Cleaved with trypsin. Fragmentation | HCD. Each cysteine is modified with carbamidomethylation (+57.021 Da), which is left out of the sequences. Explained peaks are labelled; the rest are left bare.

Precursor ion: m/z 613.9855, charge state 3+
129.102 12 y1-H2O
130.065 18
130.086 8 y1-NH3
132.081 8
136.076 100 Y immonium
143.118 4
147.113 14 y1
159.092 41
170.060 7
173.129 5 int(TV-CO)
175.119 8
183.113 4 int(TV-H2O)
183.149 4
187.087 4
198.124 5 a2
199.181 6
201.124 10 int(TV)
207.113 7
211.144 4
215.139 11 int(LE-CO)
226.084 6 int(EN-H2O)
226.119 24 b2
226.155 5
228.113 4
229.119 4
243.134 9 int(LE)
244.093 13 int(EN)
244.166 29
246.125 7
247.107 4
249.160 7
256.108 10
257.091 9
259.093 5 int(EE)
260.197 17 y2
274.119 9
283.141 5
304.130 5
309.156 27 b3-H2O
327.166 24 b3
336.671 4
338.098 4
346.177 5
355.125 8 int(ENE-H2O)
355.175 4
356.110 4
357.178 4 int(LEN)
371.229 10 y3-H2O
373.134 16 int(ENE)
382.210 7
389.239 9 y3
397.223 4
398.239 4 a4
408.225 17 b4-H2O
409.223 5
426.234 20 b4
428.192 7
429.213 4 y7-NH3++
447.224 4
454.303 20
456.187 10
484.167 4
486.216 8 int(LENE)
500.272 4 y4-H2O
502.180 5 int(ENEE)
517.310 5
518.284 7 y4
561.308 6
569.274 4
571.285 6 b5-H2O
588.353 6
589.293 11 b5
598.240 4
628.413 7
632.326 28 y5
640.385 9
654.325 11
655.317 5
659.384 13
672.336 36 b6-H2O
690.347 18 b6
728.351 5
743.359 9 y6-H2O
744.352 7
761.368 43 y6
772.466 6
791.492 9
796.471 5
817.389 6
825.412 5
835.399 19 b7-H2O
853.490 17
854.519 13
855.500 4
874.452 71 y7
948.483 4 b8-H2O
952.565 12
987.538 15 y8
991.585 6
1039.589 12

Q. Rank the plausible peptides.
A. PQTVYTYILENEELK, firm